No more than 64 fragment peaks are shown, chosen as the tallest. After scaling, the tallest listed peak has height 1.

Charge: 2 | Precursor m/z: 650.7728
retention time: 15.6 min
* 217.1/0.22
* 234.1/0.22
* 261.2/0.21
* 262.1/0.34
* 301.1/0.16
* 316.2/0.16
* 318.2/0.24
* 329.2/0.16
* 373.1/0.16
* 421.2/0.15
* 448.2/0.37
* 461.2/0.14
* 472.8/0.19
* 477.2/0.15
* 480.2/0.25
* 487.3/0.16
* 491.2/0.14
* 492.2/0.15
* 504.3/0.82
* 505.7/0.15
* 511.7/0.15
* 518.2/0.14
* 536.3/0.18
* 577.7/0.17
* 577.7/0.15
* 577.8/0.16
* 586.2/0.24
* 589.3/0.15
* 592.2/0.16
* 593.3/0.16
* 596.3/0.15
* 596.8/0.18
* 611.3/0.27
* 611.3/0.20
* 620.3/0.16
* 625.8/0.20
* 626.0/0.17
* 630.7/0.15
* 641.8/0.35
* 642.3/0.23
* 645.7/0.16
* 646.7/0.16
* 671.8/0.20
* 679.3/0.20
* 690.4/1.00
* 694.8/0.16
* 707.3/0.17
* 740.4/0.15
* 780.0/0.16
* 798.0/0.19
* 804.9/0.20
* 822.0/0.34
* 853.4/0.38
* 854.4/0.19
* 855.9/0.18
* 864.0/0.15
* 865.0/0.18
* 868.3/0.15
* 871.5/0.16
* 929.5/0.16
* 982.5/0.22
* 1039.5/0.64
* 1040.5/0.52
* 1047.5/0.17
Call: C(cam)TGEYWWGNK (prob. 0.99)
Modifications: carbamidomethylation on C1
Theoretical neutral mass: 1299.5343 Da
Precursor mass error: -2.5 ppm
Matched intensity: 40%
Cleavages seen: 7 of 9
Protein match: 1,3-beta-glucan synthase component GSC2 (GSC2, P40989)
Protein positions: 677-686
Taxon: Saccharomyces cerevisiae
Peak assignments: 261.2 (y2), 318.2 (y3), 504.3 (y4), 690.4 (y5), 853.4 (y6), 982.5 (y7), 1039.5 (y8), 262.1 (b2), 448.2 (b4), 611.3 (b5), 487.3 (y4-NH3), 593.3 (b5-H2O), 234.1 (a2), 301.1 (b3-H2O or y3-NH3), 641.8 (prec-H2O++), 854.4 (y6 M+1)

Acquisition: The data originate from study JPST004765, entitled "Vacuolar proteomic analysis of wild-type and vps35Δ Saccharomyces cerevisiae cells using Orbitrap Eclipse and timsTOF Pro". In terms of species, the sample is from Saccharomyces cerevisiae. Label-free proteomics of vacuoles isolated from wild-type and vps35Δ (retromer-deficient) Saccharomyces cerevisiae BY4741 cells harvested at stationary phase. The aim is to identify retromer cargoes that accumulate on vacuoles when retromer fails and that promote vacuolar membrane curvature linked to lipid droplet degradation. Sample details: strain: BY4741; material: isolated vacuoles; genotype: vps35 deletion; time: stationary phase. Enzymatic digestion was performed using trypsin. Low-resolution MS/MS; allow 0.5 m/z on fragment masses.